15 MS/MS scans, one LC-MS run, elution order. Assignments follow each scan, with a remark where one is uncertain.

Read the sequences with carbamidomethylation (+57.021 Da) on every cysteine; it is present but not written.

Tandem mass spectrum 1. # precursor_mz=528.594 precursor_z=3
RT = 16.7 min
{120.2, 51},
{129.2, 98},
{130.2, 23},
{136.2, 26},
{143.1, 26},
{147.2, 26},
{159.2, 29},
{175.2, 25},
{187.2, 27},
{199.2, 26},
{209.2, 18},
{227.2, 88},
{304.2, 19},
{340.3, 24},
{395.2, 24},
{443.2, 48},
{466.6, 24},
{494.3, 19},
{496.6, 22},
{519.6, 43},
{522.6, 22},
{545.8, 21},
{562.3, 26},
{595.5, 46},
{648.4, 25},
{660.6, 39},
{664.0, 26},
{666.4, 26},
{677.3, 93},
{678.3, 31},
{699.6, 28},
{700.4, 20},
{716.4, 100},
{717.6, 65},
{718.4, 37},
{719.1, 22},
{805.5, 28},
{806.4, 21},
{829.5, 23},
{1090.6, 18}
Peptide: DAAHVTALKDEEER
Chance of being right: 99%
Theoretical neutral mass: 1582.7587 Da | Cleavages seen: 10 of 13 | Observed mass: 1582.760 Da
Annotation: 175.2 y1 +R; 304.2 y2 +E; 562.3 y4 +EE; 677.3 y5 +D; 805.5 y6 +K; 1090.6 y9 +TAL; 545.8 y9++; 595.5 y10++ +V; 664.0 y11++ +H; 443.2 y11+++; 699.6 y12++ +A; 466.6 y12+++; 187.2 b2 +DA; 395.2 b4 +AH; 494.3 b5 +V; 666.4 b7 +TA; 648.4 b7-H2O; 159.2 a2; 678.3 y5 13C

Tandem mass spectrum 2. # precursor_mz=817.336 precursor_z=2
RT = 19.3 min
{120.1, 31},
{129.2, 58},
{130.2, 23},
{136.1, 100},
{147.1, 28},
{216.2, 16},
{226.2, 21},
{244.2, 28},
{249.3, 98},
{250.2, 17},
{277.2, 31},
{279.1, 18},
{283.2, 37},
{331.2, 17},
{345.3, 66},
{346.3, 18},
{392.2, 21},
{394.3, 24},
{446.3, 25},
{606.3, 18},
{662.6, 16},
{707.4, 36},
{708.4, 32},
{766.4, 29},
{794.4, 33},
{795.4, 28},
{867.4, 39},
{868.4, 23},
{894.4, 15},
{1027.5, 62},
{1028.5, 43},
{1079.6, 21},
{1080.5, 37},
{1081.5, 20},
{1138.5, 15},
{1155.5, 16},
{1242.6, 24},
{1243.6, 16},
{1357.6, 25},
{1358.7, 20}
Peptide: LYDSQCTCCTPTK
Chance of being right: 99%
Theoretical neutral mass: 1632.6582 Da | Cleavages seen: 10 of 12 | Observed mass: 1632.657 Da
Annotation: 147.1 y1 +K; 345.3 y3 +PT; 446.3 y4 +T; 606.3 y5 +C; 766.4 y6 +C; 867.4 y7 +T; 1027.5 y8 +C; 1155.5 y9 +Q; 1242.6 y10 +S; 1357.6 y11 +D; 277.2 b2 +LY; 392.2 b3 +D; 129.2 y1-H2O; 1138.5 y9-NH3; 249.3 a2; 136.1 Y immonium; 1243.6 y10 13C; 1358.7 y11 13C

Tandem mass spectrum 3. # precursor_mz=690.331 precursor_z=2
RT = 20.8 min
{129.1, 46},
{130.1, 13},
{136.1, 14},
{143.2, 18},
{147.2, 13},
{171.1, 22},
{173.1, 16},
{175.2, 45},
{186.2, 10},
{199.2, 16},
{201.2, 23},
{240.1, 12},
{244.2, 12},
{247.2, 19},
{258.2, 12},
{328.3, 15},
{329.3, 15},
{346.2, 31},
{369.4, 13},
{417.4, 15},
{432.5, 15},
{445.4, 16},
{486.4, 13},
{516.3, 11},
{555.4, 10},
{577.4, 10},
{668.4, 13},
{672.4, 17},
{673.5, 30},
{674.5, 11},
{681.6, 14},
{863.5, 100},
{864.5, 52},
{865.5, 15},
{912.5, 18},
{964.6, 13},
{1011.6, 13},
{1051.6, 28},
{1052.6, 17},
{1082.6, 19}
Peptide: AEQSTPSNYNLR
Chance of being right: 90%
Theoretical neutral mass: 1378.6477 Da | Cleavages seen: 5 of 11 | Observed mass: 1378.647 Da
Annotation: 175.2 y1 +R; 863.5 y7; 432.5 y7++; 964.6 y8 +T; 1051.6 y9 +S; 201.2 b2 +AE; 329.3 b3 +Q; 173.1 a2; 681.6 prec-H2O++; 136.1 Y immonium; 864.5 y7 13C; 1052.6 y9 13C

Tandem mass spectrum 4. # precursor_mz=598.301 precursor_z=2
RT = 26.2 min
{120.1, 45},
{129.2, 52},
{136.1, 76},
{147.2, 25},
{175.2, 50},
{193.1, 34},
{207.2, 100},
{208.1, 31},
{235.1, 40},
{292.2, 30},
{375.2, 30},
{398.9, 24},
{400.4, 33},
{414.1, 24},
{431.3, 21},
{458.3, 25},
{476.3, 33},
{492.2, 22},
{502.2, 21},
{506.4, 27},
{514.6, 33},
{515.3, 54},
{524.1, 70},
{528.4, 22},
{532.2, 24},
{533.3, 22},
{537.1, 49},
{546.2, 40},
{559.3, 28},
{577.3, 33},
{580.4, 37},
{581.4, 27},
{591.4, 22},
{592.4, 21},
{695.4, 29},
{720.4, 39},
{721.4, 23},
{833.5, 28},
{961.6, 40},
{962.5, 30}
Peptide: YAGAIEVTESR
Chance of being right: 99%
Theoretical neutral mass: 1194.5881 Da | Cleavages seen: 7 of 10 | Observed mass: 1194.587 Da
Annotation: 175.2 y1 +R; 492.2 y4 +TES; 591.4 y5 +V; 720.4 y6 +E; 833.5 y7 +I; 961.6 y9 +GA; 235.1 b2 +YA; 292.2 b3 +G; 476.3 b5 +AI; 458.3 b5-H2O; 207.2 a2; 721.4 y6 13C; 962.5 y9 13C

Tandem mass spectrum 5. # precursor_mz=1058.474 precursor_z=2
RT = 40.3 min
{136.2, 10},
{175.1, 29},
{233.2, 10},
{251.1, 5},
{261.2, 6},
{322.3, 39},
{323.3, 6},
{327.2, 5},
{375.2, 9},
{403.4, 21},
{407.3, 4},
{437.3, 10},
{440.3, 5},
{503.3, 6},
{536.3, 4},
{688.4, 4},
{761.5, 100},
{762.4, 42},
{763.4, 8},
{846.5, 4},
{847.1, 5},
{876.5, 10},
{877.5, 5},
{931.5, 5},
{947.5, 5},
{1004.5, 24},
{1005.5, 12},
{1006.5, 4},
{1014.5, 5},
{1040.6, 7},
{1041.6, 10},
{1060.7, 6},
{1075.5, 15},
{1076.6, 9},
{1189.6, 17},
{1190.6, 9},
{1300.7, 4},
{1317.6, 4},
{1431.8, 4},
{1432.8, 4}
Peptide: YSSSPYNQNAGADPQVDFR
Chance of being right: 99%
Theoretical neutral mass: 2114.9294 Da | Cleavages seen: 14 of 18 | Observed mass: 2114.933 Da
Annotation: 175.1 y1 +R; 322.3 y2 +F; 437.3 y3 +D; 536.3 y4 +V; 761.5 y6 +PQ; 876.5 y7 +D; 947.5 y8 +A; 1004.5 y9 +G; 1075.5 y10 +A; 1189.6 y11 +N; 1317.6 y12 +Q; 1431.8 y13 +N; 846.5 y15++ +PY; 251.1 b2 +YS; 1041.6 b9; 1300.7 y12-NH3; 233.2 b2-H2O; 407.3 b4-H2O; 762.4 y6 13C; 877.5 y7 13C; 1005.5 y9 13C; 1076.6 y10 13C; 1190.6 y11 13C; 1432.8 y13 13C

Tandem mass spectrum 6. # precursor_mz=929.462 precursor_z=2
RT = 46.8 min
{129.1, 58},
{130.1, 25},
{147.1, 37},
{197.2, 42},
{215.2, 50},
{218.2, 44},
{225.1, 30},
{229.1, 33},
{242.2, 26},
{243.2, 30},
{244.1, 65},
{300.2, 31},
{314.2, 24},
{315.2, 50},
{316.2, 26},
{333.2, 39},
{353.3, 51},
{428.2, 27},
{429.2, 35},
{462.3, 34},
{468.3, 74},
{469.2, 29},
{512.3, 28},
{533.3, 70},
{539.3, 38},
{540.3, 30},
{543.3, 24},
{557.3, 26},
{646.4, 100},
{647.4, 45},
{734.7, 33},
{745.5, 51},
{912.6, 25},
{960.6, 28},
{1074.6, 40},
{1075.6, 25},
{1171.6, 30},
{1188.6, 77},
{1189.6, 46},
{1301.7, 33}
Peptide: ELQDALNNNTVLAEDAK
Chance of being right: 99%
Theoretical neutral mass: 1856.9116 Da | Cleavages seen: 12 of 16 | Observed mass: 1856.909 Da
Annotation: 147.1 y1 +K; 218.2 y2 +A; 333.2 y3 +D; 462.3 y4 +E; 533.3 y5 +A; 646.4 y6 +L; 745.5 y7 +V; 960.6 y9 +NT; 1074.6 y10 +N; 1188.6 y11 +N; 1301.7 y12 +L; 243.2 b2 +EL; 557.3 b5 +QDA; 129.1 y1-H2O; 1171.6 y11-NH3; 225.1 b2-H2O; 353.3 b3-H2O; 468.3 b4-H2O; 539.3 b5-H2O; 215.2 a2; 647.4 y6 13C; 1075.6 y10 13C; 1189.6 y11 13C

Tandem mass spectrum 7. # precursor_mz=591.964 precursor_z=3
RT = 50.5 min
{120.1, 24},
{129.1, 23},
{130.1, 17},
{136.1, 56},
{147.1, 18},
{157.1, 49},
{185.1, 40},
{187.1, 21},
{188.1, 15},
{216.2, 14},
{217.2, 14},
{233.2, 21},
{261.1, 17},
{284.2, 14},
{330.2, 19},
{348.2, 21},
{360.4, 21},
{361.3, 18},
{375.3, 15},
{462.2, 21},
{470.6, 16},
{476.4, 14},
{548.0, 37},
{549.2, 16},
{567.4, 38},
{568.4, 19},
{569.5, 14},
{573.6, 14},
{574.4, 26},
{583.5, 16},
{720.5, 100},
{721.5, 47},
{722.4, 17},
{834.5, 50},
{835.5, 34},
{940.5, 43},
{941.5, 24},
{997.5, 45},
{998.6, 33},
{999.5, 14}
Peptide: NTLSVAFTPFEPGEHK
Chance of being right: 90%
Theoretical neutral mass: 1772.8733 Da | Cleavages seen: 6 of 15 | Observed mass: 1772.870 Da
Annotation: 147.1 y1 +K; 284.2 y2 +H; 567.4 y5 +PGE; 940.5 y8 +PFE; 348.2 y9+++ +T; 216.2 b2 +NT; 834.5 b8; 129.1 y1-H2O; 470.6 y8++ or y4; 120.1 F immonium; 568.4 y5 13C; 835.5 b8 13C; 941.5 y8 13C

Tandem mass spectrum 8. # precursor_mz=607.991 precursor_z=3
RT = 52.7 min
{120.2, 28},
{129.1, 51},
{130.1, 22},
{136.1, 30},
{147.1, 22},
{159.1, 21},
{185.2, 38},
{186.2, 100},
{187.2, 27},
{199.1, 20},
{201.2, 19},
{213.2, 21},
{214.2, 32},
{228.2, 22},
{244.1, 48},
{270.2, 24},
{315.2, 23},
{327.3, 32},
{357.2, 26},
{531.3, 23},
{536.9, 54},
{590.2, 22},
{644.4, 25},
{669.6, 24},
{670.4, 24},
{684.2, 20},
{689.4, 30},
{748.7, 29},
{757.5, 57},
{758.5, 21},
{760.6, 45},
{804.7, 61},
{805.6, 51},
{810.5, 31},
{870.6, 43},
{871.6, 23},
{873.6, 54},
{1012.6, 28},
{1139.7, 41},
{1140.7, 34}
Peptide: NVLENISEIGDKTVYK
Chance of being right: 90%
Theoretical neutral mass: 1820.9520 Da | Cleavages seen: 6 of 15 | Observed mass: 1820.951 Da
Annotation: 147.1 y1 +K; 810.5 y7; 1139.7 y10 +SEI; 684.2 y12++ +NI; 748.7 y13++ +E; 804.7 y14++ +L; 214.2 b2 +NV; 327.3 b3 +L; 1012.6 b9; 129.1 y1-H2O; 186.2 a2; 136.1 Y immonium; 1140.7 y10 13C

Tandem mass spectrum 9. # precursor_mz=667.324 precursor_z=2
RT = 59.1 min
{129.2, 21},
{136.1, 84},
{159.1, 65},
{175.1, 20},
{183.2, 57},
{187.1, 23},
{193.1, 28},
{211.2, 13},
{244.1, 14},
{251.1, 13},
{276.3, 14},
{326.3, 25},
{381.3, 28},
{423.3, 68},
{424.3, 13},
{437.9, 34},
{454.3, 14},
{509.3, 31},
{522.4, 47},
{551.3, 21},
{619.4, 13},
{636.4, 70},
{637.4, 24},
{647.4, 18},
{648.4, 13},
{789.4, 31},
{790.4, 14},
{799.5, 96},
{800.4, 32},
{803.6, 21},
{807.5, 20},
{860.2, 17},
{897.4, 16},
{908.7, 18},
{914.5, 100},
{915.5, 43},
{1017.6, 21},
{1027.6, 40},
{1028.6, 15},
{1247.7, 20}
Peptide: GYSNLDFGSVFK
Chance of being right: 60%
Observed mass: 1332.633 Da
Annotation: 799.5 y7; 129.2 y1-H2O; 276.3 y2-H2O; 193.1 a2; 136.1 Y immonium; 800.4 y7 13C

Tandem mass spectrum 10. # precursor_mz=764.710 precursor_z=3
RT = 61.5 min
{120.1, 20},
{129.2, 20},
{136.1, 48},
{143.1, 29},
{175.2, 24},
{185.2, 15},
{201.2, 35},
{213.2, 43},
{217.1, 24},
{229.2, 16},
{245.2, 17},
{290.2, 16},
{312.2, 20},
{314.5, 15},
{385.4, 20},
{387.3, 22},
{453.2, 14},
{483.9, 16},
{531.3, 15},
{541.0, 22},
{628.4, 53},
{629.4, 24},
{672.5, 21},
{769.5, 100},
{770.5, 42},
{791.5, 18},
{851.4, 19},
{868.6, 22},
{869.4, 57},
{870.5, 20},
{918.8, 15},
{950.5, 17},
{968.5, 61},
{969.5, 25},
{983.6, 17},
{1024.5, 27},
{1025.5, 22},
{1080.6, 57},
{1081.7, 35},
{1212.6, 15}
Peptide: EWHATEDVPFPDVPPEVLSK
Chance of being right: 90%
Theoretical neutral mass: 2291.1110 Da | Cleavages seen: 8 of 19 | Observed mass: 2291.108 Da
Annotation: 672.5 y6; 769.5 y7 +P; 385.4 y7++; 868.6 y8 +V; 983.6 y9 +D; 1080.6 y10 +P; 541.0 y10++; 453.2 b3 +EWH; 869.4 b7; 968.5 b8 +V; 1212.6 b10 +PF; 129.2 y1-H2O; 217.1 y2-NH3; 851.4 b7-H2O; 950.5 b8-H2O; 120.1 F immonium; 770.5 y7 13C; 870.5 b7 13C; 969.5 b8 13C; 1081.7 y10 13C

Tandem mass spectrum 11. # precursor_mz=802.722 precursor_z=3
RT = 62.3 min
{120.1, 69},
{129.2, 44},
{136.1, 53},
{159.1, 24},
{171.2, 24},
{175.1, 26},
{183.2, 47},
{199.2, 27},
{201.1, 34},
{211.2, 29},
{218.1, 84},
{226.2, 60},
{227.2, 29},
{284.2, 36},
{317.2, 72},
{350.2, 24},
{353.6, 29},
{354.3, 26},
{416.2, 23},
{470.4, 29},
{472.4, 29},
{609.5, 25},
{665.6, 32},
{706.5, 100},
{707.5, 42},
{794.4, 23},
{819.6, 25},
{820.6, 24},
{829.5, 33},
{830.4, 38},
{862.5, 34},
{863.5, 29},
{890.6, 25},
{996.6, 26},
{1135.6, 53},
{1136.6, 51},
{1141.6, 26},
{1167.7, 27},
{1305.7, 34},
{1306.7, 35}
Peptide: GCVVFGEPIAAGLGTDGTAYWHK
Chance of being right: 90%
Theoretical neutral mass: 2405.1474 Da | Cleavages seen: 8 of 22 | Observed mass: 2405.144 Da
Annotation: 284.2 y2 +HK; 470.4 y3 +W; 862.5 y7; 1135.6 y10 +GTD; 1305.7 y12 +GL; 829.5 y16++; 218.1 b2 +GC; 416.2 b4 +VV; 129.2 y1-H2O; 706.5 b15-H2O++; 317.2 b3 or y4++; 120.1 F immonium; 136.1 Y immonium; 159.1 W immonium; 1306.7 y12 13C

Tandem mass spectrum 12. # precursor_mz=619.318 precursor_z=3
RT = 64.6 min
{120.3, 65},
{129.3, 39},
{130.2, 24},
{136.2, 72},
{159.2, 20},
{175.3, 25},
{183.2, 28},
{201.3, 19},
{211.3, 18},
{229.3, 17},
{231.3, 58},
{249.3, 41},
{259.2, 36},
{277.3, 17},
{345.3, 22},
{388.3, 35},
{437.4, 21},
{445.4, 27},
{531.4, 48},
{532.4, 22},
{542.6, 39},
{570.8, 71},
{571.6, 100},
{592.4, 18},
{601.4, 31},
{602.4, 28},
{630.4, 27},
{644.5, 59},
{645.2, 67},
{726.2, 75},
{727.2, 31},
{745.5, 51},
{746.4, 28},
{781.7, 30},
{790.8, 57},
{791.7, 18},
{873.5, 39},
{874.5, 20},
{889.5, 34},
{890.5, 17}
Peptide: EFEYFGPLKDVWVAR
Chance of being right: 99%
Theoretical neutral mass: 1854.9305 Da | Cleavages seen: 11 of 14 | Observed mass: 1854.932 Da
Annotation: 175.3 y1 +R; 345.3 y3 +VA; 531.4 y4 +W; 630.4 y5 +V; 745.5 y6 +D; 873.5 y7 +K; 437.4 y7++; 542.6 y9++ +PL; 570.8 y10++ +G; 644.5 y11++ +F; 726.2 y12++ +Y; 790.8 y13++ +E; 277.3 b2 +EF; 229.3 y2-NH3; 781.7 y13-H2O++; 249.3 a2; 120.3 F immonium; 136.2 Y immonium; 159.2 W immonium; 532.4 y4 13C; 746.4 y6 13C; 874.5 y7 13C

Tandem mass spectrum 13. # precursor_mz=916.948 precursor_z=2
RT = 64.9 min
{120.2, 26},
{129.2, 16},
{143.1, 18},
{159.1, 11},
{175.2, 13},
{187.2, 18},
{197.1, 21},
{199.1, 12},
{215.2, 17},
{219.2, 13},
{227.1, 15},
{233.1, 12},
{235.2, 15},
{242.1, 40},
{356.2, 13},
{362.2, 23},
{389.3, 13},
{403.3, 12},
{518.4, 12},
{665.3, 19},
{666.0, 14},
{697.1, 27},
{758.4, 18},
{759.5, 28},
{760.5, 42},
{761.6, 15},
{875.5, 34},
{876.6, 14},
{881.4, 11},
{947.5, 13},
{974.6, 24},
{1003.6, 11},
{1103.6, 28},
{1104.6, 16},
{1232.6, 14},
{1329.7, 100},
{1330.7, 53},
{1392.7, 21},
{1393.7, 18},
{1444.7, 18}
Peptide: AAVFDPEEVDIEELTR
Chance of being right: 99%
Theoretical neutral mass: 1831.8840 Da | Cleavages seen: 11 of 15 | Observed mass: 1831.881 Da
Annotation: 175.2 y1 +R; 518.4 y4 +ELT; 760.5 y6 +IE; 875.5 y7 +D; 974.6 y8 +V; 1103.6 y9 +E; 1232.6 y10 +E; 1329.7 y11 +P; 665.3 y11++; 881.4 y15++; 143.1 b2 +AA; 242.1 b3 +V; 389.3 b4 or y3; 1444.7 y12 or b13; 120.2 F immonium; 761.6 y6 13C; 876.6 y7 13C; 1104.6 y9 13C; 1330.7 y11 13C

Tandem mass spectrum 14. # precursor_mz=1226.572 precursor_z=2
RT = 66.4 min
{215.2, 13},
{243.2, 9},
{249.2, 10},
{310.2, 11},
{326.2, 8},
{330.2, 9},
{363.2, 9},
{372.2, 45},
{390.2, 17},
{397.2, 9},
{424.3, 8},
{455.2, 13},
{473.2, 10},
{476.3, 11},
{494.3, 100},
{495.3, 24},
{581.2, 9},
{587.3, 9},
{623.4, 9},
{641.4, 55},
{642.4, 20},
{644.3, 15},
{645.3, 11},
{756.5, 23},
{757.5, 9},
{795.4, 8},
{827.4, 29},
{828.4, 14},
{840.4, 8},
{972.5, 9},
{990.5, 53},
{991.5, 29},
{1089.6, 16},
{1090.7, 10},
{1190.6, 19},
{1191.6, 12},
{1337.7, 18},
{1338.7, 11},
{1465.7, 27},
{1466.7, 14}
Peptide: EIM[Oxidation]TNGPVEGAFTVYADFPSYK
Chance of being right: 99%
Theoretical neutral mass: 2451.1304 Da | Cleavages seen: 13 of 21 | Observed mass: 2451.129 Da
Annotation: 310.2 y2 +YK; 397.2 y3 +S; 494.3 y4 +P; 641.4 y5 +F; 756.5 y6 +D; 827.4 y7 +A; 990.5 y8 +Y; 1089.6 y9 +V; 1190.6 y10 +T; 1337.7 y11 +F; 1465.7 y13 +GA; 243.2 b2 +EI; 390.2 b3 +M[Oxidation]; 476.3 y4-H2O; 623.4 y5-H2O; 372.2 b3-H2O; 473.2 b4-H2O; 587.3 b5-H2O; 644.3 b6-H2O; 840.4 b8-H2O; 215.2 a2; 972.5 y8-H2O or y18-H2O++; 495.3 y4 13C; 642.4 y5 13C; 757.5 y6 13C; 828.4 y7 13C; 991.5 y8 13C; 1090.7 y9 13C; 1191.6 y10 13C; 1338.7 y11 13C; 1466.7 y13 13C

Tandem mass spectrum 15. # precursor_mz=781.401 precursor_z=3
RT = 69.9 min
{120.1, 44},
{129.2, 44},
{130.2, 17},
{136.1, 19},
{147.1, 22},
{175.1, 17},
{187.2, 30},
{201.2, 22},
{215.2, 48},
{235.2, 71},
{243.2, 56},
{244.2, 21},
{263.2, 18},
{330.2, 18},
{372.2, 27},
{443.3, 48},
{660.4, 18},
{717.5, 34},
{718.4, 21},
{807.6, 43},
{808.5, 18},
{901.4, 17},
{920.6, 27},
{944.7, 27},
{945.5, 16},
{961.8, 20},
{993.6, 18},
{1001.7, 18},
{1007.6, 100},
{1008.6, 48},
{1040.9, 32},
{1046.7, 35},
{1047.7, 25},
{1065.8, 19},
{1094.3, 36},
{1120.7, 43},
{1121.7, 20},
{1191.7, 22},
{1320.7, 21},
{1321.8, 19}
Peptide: DFSAEDLNEFKPIVYSNILK
Chance of being right: 90%
Theoretical neutral mass: 2341.1842 Da | Cleavages seen: 5 of 19 | Observed mass: 2341.181 Da
Annotation: 147.1 y1 +K; 187.2 y3++ +IL; 1046.7 y9; 961.8 y16++; 1040.9 y18++ +SA; 263.2 b2 +DF; 129.2 y1-H2O; 243.2 y2-NH3; 235.2 a2; 120.1 F immonium; 136.1 Y immonium; 1047.7 y9 13C

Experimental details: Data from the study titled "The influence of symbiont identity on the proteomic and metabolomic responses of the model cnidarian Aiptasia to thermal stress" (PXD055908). Sample: Exaiptasia diaphana. The sample: material: host tissue fraction (symbionts removed). The protease here was trypsin. Mass spectrometer: Orbitrap Fusion Lumos. Fragmentation method: HCD. Fragments were measured at unit resolution, so match them within 0.5 m/z.